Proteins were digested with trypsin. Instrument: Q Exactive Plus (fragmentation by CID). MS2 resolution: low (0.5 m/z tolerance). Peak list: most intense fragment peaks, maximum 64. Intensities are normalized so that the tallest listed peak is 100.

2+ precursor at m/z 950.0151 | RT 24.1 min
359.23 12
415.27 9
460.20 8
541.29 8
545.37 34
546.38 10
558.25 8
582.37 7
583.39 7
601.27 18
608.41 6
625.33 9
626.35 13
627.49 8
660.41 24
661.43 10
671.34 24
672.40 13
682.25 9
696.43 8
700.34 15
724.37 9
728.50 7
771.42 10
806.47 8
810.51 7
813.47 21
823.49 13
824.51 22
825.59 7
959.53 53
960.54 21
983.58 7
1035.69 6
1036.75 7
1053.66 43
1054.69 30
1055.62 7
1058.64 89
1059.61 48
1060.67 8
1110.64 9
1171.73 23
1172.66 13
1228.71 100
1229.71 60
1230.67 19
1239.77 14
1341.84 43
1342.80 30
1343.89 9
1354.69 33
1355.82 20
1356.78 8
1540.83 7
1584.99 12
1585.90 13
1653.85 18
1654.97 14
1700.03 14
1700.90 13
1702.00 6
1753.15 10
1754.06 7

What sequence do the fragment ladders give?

Precursor at m/z 950.0151 and 2+, hence neutral mass 1898.016 Da.

y series (read from the C-terminus; start 19.018, water plus a proton):
y(n) 359.23: +340.21 = an open gap
y(n) 545.37: +186.14 = W
y(n) 660.41: +115.04 = D
y(n) 959.53: +299.12 = a mass that would fit L/I + W
y(n) 1058.64: +99.11 = V
y(n) 1171.73: +113.09 = L/I
y(n) 1228.71: +56.98 = G
y(n) 1341.84: +113.13 = L/I
y(n) 1584.99: +243.15 = a mass that would fit D + K/Q, or E + N, or G + W, or R + S
y(n) 1700.03: +115.04 = D
Remainder from the last y ion to MH+: 198.99 = a mass that would fit A + K/Q

The b series is read from the N-terminus and starts from a proton (1.007):
b(n) 558.25: +557.24 = an open gap
b(n) 671.34: +113.09 = L/I
b(n) 728.50: +57.16 = G
b(n) 1053.66: +325.16 = an open gap
b(n) 1110.64: +56.98 = G
b(n) 1239.77: +129.13 = E
b(n) 1354.69: +114.92 = D
b(n) 1540.83: +186.14 = W
b(n) 1653.85: +113.02 = L/I
MH+ less water exceeds the last b ion by 227.16, corresponding to a mass that would fit A + R, or K/Q + V, or L/I + N

From b 1053.66, y 959.53 and the neutral mass: 113.16 = L/I

So far the sequence reads <gap 198.99>D<gap 243.15>LGLVLGEDWL<gap 227.16>, with masses in place of the unread parts. Mass does not tell L from I, so L stands for either.

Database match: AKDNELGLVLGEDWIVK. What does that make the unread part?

The gap of 198.99 is AK, calculated 199.132.
The gap of 243.15 is NE, calculated 243.086.
The gap of 227.16 is VK, calculated 227.163.
Whole peptide: calculated 1898.015 Da, measured 1898.016.

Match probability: 99%
Identified fragments: y(3) +IVK (359.23), y(4) +W (545.37), y(5) +D (660.41), y(8) +LGE (959.53), y(9) +V (1058.64), y(10) +L (1171.73), y(11) +G (1228.71), y(12) +L (1341.84), y(14) +NE (1584.99), y(15) +D (1700.03), b(5) (558.25), b(6) +L (671.34), b(7) +G (728.50), b(10) +LVL (1053.66), b(11) +G (1110.64), b(12) +E (1239.77), b(13) +D (1354.69), b(14) +W (1540.83), b(15) +I (1653.85), y(6)-18 (771.42), b(5)-17 (541.29), b(8)-18 (823.49), b(8)-17 (824.51), b(10)-18 (1035.69), a(7) (700.34), a(8) (813.47), y(4) isotope (546.38), y(5) isotope (661.43), b(6) isotope (672.40), b(8)-17 isotope (825.59), y(8) isotope (960.54), b(10) isotope (1054.69), y(9) isotope (1059.61), y(10) isotope (1172.66), y(11) isotope (1229.71), y(12) isotope (1342.80), b(13) isotope (1355.82), y(14) isotope (1585.90), b(15) isotope (1654.97), y(15) isotope (1700.90)